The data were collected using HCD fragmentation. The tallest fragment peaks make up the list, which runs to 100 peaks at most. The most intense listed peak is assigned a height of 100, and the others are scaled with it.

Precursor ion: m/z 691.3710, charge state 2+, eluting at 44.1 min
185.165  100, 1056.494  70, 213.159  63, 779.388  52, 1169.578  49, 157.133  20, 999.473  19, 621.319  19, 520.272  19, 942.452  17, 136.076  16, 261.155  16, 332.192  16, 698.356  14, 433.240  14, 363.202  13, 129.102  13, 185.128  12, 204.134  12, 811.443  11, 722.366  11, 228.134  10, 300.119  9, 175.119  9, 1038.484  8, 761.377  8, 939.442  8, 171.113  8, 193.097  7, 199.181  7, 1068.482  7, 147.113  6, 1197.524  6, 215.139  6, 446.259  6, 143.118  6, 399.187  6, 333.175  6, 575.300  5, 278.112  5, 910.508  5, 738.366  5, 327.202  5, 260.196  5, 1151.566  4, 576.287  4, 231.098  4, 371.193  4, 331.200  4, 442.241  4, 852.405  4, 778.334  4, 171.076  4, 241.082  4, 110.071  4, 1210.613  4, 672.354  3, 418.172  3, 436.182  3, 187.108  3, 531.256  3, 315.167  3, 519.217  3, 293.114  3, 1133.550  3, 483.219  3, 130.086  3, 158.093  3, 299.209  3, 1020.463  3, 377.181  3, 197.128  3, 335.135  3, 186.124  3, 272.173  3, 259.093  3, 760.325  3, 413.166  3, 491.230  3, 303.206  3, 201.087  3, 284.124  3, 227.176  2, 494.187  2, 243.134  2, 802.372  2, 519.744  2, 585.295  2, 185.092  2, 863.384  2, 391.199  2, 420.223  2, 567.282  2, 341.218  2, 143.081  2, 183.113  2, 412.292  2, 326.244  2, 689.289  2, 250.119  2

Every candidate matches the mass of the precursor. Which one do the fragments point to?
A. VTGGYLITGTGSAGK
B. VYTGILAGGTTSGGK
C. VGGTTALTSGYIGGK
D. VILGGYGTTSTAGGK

Best fit: D
Matched b and y ions by option: 4 for A, 3 for B, 4 for C and 16 for D.

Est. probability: 0.99
Labelled peaks: y1 147.113, y2 204.134, y3 261.155, y4 332.192, y5 433.240, y6 520.272, y7 621.319, y8 722.366, y9 779.388, y10 942.452, y11 999.473, y12 1056.494, y13 1169.578, y13++ 585.295, b2 213.159, b3 326.244, y1-H2O 129.102, y1-NH3 130.086, y2-H2O 186.124, y2-NH3 187.108, y4-NH3 315.167, y9-H2O 761.377, y11-H2O++ 491.230, y12-H2O 1038.484, y12-H2O++ 519.744, y13-H2O 1151.566, y13-H2O++ 576.287, a2 185.165, int(LG-CO) 143.118, int(LG) 171.113, int(IL-CO) 199.181, int(IL) 227.176, int(LGG) 228.134, int(GGY) 278.112, int(GGYG) 335.135, int(ILGG) 341.218, int(LGGY) 391.199, imm. Y 136.076